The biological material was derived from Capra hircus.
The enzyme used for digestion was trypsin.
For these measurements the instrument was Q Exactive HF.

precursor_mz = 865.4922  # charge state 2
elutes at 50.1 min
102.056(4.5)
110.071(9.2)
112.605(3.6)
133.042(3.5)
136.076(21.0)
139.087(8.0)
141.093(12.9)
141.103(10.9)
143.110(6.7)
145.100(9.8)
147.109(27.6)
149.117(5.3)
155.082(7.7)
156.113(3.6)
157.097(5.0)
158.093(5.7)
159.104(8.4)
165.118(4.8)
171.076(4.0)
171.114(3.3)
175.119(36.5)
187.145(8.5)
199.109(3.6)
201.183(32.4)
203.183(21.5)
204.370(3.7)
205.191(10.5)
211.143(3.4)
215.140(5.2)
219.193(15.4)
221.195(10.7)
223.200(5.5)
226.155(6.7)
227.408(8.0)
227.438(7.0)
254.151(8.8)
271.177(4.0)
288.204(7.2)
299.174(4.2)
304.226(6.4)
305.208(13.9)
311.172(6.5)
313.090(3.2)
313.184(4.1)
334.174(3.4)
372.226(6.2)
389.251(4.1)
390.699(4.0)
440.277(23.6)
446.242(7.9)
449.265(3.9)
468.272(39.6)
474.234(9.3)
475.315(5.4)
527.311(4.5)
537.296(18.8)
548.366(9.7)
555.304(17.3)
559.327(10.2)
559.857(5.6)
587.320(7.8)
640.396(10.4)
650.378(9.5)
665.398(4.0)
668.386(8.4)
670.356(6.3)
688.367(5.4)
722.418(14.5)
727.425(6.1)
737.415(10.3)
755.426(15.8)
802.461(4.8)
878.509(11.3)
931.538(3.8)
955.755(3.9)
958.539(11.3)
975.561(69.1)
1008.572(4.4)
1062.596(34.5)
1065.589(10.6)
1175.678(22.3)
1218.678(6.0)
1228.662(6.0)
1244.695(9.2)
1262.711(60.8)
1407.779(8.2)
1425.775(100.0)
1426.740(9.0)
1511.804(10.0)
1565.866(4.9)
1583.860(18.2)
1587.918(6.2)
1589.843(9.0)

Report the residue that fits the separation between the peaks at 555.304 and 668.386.
A gap of 113.082 fits leucine or isoleucine (L/I), residue mass 113.084.

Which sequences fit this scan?
(itraq8)-YSLSPGVGYLTLR - 0.99

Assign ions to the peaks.
mz,ion
136.076,immonium Y
155.082,internal PG
157.097,internal GV
158.093,y1-17
175.119,y1
187.145,internal LT-28
215.140,internal LT
254.151,internal PGV
271.177,y2-17
288.204,y2
311.172,internal PGVG
334.174,internal GYL
372.226,y3-17
389.251,y3
440.277,a1
468.272,b1
474.234,internal PGVGY
527.311,a2
537.296,b2-18
555.304,b2
587.320,internal PGVGYL
640.396,a3
650.378,b3-18
665.398,y5
668.386,b3
722.418,y6
727.425,a4
737.415,b4-18
755.426,b4
878.509,y8
958.539,y9-17
975.561,y9
1008.572,b7
1062.596,y10
1065.589,b8
1175.678,y11
1228.662,b9
1244.695,y12-18
1262.711,y12

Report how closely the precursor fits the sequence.
The error is -1.1 ppm relative to the theoretical m/z of 865.4931.

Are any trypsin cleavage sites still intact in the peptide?
No, none.

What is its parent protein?
Protein-arginine deiminase (PADI6, A0A452EN92), residues 386 to 398.